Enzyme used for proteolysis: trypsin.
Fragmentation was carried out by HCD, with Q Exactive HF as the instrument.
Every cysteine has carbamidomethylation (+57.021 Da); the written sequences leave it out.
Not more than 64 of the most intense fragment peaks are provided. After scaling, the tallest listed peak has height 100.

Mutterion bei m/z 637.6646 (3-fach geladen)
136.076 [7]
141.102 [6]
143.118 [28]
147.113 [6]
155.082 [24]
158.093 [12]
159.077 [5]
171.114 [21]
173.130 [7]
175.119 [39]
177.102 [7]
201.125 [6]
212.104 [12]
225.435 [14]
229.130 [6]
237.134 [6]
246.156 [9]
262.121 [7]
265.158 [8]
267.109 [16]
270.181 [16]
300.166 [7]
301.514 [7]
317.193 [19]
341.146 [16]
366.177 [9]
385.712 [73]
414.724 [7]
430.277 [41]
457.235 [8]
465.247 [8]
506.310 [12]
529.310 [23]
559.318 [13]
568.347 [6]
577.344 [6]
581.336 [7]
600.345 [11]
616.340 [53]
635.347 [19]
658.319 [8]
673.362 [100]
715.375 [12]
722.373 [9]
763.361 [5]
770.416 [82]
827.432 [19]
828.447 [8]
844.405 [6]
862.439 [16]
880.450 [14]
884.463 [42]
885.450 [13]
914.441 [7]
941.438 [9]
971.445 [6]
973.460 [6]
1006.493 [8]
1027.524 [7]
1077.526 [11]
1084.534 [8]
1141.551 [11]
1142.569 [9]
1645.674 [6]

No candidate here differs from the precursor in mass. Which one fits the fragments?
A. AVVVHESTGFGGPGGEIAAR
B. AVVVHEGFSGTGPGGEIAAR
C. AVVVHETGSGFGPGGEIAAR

A
Matched b and y ions by option: 20 for A, 16 for B and 17 for C.

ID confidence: 0.99
Fragment ions:
143.118,a2
155.082,internal-GP
158.093,y1-17
159.077,internal-TG
171.114,b2
175.119,y1
212.104,internal-GGP
229.130,y2-17
237.134,internal-VH
246.156,y2
262.121,internal-GFG
267.109,internal-HE
270.181,b3
300.166,y3-17
317.193,y3
341.146,internal-PGGE
366.177,internal-VHE
385.712,y8(2+)
430.277,y4
465.247,internal-VVHE
506.310,b5
559.318,y5
616.340,y6
635.347,b6
673.362,y7
722.373,b7
763.361,y16-17(2+)
770.416,y8
827.432,y9
862.439,b9-18
880.450,b9
884.463,y10
1027.524,b10
1084.534,b11
1141.551,b12
Looks chimeric with: TVREDGPWEEDAPSVAR, 3+, precursor 638.64. Ions: b2 201.125, y5 529.310, y6 600.345, b6 658.319, y7 715.375, y9 973.460